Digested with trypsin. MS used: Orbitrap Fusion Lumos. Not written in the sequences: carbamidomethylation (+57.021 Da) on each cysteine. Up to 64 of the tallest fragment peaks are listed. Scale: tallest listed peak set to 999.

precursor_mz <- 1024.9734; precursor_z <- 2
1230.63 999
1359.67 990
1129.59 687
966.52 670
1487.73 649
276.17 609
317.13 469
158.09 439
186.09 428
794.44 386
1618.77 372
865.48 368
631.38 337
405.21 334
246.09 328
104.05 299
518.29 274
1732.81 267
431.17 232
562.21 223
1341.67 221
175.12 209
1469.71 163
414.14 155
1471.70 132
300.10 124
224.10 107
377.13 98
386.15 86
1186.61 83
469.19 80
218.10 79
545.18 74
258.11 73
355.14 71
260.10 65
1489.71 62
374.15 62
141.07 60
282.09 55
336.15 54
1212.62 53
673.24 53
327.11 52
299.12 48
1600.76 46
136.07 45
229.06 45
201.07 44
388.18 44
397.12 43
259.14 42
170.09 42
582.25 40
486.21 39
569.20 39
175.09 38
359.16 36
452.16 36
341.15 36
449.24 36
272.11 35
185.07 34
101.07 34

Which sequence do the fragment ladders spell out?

Precursor m/z 1024.9734, charge 2+, neutral mass 2047.932 Da.

Series: y; read from: C-terminus; start: water plus a proton (19.018):
y1 175.12: +156.10 = R
y2 276.17: +101.05 = T
y3 405.21: +129.04 = E
y4 518.29: +113.08 = L/I
y5 631.38: +113.09 = L/I
y6 794.44: +163.06 = Y
y7 865.48: +71.04 = A
y8 966.52: +101.04 = T
y9 1129.59: +163.07 = Y
y10 1230.63: +101.04 = T
y11 1359.67: +129.04 = E
y12 1487.73: +128.06 = Q
y13 1618.77: +131.04 = M
y14 1732.81: +114.04 = N
Last y ion to whole peptide (MH+): 316.13 = possibly C(+57.02) + R

For the b series, read from the N-terminus and start from a proton (1.007):
b2 186.09: +185.08 = possibly A + N, or G + Q
b3 317.13: +131.04 = M
b4 431.17: +114.04 = N
b5 562.21: +131.04 = M

What the steps support is [185.08 Da]MNMQETYTAYLLETR; they leave the rest open. Each L may be isoleucine.

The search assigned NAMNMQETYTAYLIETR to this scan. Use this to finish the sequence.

NA weighs 185.080, for the gap of 185.08.
Calculated mass 2047.934 Da; observed 2047.932 Da.

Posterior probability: 0.99
Fragment annotation: 1230.63 y10 | 1359.67 y11 | 1129.59 y9 | 966.52 y8 | 1487.73 y12 | 276.17 y2 | 317.13 b3 | 158.09 a2 | 186.09 b2 | 794.44 y6 | 1618.77 y13 | 865.48 y7 | 631.38 y5 | 405.21 y3 | 246.09 int. MN | 104.05 imm M | 518.29 y4 | 1732.81 y14 | 431.17 b4 | 562.21 b5 | 1341.67 y11-H2O | 175.12 y1 | 1469.71 y12-H2O | 414.14 b4-NH3 | 300.10 b3-NH3 | 377.13 int. MNM | 218.10 int. MN-CO | 545.18 b5-NH3 | 260.10 int. MQ | 374.15 int. NMQ | 336.15 int. YTA | 1212.62 y10-H2O | 673.24 b6-NH3 | 299.12 b3-H2O | 1600.76 y13-H2O | 136.07 imm Y | 388.18 y3-NH3 | 259.14 y2-NH3 | 359.16 int. QET | 341.15 int. QET-H2O | 449.24 int. TAYL | 101.07 imm Q